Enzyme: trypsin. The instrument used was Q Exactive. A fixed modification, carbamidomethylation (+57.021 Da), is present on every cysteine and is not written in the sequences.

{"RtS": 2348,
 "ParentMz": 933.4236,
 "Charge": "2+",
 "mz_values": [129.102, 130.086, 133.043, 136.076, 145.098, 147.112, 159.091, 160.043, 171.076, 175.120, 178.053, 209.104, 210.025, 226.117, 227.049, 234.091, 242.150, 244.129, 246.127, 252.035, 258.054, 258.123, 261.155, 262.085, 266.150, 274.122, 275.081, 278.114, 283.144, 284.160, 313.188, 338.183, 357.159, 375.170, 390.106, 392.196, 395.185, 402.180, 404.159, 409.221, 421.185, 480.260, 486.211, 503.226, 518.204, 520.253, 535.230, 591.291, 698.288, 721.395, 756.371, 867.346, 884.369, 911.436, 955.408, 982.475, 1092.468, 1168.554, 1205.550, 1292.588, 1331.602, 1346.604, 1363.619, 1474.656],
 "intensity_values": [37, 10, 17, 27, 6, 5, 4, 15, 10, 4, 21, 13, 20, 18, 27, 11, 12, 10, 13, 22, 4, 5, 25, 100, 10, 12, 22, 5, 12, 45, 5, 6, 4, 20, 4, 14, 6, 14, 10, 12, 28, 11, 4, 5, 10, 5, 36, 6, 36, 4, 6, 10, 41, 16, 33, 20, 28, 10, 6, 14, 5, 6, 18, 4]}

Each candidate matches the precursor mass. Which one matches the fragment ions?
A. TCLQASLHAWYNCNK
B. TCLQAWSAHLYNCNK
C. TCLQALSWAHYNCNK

Final answer: A, TCLQASLHAWYNCNK. Per candidate, the matched b and y ions number 17 for A, 12 for B and 13 for C.

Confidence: 0.99
Labelled peaks: 129.102 is y1-18, 130.086 is y1-17, 133.043 is imm(C(cam)), 136.076 is imm(Y), 147.112 is y1, 159.091 is imm(W), 209.104 is int. HA, 234.091 is a2, 242.150 is int. LQ, 244.129 is y2-17, 246.127 is int. CL-28, 258.123 is int. AW, 261.155 is y2, 262.085 is b2, 274.122 is int. CL, 275.081 is int. NC, 278.114 is int. YN, 313.188 is int. LQA, 338.183 is int. SLH, 357.159 is b3-18, 375.170 is b3, 395.185 is int. HAW, 402.180 is int. CLQ, 404.159 is y3-17, 409.221 is int. ASLH, 421.185 is y3, 503.226 is b4, 518.204 is y4-17, 535.230 is y4, 698.288 is y5, 756.371 is b7-18, 867.346 is y6-17, 884.369 is y6, 911.436 is b8, 955.408 is y7, 982.475 is b9, 1092.468 is y8, 1168.554 is b10, 1205.550 is y9, 1292.588 is y10, 1346.604 is y11-17, 1363.619 is y11, 1474.656 is y12-17